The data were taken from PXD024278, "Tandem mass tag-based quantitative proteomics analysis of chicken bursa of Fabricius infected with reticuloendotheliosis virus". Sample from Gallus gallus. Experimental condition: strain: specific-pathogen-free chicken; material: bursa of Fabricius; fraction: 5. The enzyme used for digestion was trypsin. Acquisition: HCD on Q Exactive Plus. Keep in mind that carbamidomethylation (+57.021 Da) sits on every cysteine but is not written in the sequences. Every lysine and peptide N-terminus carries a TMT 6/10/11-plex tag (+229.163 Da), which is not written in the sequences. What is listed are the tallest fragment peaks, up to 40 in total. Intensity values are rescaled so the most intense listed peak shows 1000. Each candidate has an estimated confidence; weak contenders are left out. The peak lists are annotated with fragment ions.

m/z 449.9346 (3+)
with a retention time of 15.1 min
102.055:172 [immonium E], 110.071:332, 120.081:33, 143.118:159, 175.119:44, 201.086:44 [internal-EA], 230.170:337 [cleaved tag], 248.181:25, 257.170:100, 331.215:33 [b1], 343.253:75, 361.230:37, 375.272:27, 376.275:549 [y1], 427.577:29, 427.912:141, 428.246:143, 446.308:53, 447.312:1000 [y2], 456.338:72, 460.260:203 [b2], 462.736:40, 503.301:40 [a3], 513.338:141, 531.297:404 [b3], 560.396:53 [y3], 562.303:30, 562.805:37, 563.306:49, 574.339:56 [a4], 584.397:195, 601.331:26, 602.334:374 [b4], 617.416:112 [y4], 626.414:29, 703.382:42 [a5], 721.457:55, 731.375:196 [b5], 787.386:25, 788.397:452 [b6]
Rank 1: TEAAEGIAK
Reliability: 99%
Modifications: only the fixed ones | Chemical formula: C53[13C]8H104N12[15N]2O19 | Calculated monoisotopic mass: 1346.7811 Da | Precursor mass error: +0.6 ppm | Share of listed intensity explained: 68% | From protein: Non-SMC condensin I complex subunit G (NCAPG, A0A1D5PE93) | Residues: 715-723 | Precursor neutral mass: 1346.782 Da | Residues whose order the peaks leave open: none